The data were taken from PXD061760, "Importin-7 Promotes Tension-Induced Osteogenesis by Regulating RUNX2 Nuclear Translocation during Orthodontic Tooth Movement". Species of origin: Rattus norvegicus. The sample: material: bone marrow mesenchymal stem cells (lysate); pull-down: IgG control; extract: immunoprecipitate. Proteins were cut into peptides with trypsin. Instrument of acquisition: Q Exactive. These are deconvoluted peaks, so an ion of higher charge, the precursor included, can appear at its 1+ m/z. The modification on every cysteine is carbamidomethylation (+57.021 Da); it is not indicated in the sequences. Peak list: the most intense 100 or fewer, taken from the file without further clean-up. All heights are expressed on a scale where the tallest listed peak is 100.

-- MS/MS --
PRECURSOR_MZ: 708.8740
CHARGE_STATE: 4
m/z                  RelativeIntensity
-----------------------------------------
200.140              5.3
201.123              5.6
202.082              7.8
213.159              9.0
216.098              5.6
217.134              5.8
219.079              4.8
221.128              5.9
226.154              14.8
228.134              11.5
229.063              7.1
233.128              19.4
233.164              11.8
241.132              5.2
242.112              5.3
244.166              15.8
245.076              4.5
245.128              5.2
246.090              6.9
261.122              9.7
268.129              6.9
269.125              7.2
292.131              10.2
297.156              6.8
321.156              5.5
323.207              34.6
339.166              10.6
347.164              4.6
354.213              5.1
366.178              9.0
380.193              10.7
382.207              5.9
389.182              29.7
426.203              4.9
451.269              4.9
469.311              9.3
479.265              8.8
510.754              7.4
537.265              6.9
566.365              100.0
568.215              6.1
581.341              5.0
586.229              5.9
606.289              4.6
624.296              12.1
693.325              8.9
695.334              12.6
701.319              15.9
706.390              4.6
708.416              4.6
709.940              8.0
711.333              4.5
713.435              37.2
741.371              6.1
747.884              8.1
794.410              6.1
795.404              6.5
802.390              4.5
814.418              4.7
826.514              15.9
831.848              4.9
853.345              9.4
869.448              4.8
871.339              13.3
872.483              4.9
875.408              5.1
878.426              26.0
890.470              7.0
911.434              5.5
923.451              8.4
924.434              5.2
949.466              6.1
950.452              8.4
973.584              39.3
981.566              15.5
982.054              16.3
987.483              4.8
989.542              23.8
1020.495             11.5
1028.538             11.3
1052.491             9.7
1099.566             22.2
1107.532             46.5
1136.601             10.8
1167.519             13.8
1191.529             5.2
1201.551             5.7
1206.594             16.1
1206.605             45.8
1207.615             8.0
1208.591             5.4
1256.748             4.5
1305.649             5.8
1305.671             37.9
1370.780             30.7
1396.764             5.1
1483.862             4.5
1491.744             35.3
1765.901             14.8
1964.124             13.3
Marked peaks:
244.166 y2
469.311 y4
566.365 y5
713.435 y6
826.514 y7
973.584 y8
1256.748 y11
1370.780 y13
1483.862 y14
981.566 y19++
537.265 b6
624.296 b7
711.333 b8
226.154 y2-H2O
268.129 b3-H2O
606.289 b7-H2O
693.325 b8-H2O
853.345 b9-H2O
228.134 int LGG
242.112 int PGS
269.125 int PGN
323.207 int PPK
339.166 int PPGS
366.178 int PPGN
382.207 int PGNI
586.229 int PPGSSC
Putative peptide: PSTPPGSSCPPGNILGGPSVFIFPPKPK
ID confidence: 90%
Modified residues: only the fixed ones; Elemental formula: C131H202N32O36S; Calculated mass: 2831.4680 Da; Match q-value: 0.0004; Measured neutral mass: 2831.467 Da